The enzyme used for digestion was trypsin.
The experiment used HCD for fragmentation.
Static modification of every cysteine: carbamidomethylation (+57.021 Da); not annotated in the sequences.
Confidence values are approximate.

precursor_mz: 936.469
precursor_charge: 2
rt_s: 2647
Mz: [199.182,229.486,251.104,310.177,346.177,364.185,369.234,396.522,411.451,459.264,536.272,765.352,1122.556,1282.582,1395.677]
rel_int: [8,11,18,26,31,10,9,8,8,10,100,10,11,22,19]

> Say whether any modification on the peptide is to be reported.
No modification to report.

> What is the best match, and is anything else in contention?
- YSILLCLNDMIPEYK (very strong)

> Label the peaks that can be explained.
536.272 [y4], 346.177 [b3-H2O], 310.177 [y2], 1282.582 [y10], 1395.677 [y11], 251.104 [b2], 1122.556 [y9], 364.185 [b3], 459.264 [b4-H2O]

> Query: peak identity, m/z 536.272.
For m/z 536.272, the assignment is y4: the last 4 residues (PEYK), charge 1+.

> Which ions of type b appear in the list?
b2 and b3.